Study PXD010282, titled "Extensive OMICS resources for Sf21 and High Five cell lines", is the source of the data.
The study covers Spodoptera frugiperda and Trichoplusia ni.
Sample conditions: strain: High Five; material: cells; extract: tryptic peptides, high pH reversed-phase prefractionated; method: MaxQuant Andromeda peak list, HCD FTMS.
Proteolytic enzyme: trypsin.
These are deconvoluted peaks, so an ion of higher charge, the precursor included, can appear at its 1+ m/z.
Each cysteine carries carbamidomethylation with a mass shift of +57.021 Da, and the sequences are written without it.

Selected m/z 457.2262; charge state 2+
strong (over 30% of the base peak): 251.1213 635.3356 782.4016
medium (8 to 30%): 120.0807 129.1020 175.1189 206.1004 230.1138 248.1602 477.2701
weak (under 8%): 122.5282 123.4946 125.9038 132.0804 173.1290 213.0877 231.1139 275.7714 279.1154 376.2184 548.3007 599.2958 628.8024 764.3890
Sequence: MFSATQTK - 99%
Modified residues: none; Theoretical neutral mass: 912.4375 Da; Matched intensity: 82%; Protein match: ATP-dependent RNA helicase (LOC113496753, A0A7E5VUR3); Residues: 307-314; Protein's organism: Trichoplusia ni; Peptide ends: one end was not made by the enzyme; Order not shown by the fragments: T7-K8
Annotation: 248.1602 y2, 376.2184 y3, 477.2701 y4, 548.3007 y5, 635.3356 y6, 782.4016 y7, 279.1154 b2, 129.1020 y1-H2O, 764.3890 y7-H2O, 251.1213 a2, 230.1138 internal TQ, 120.0807 imm(F)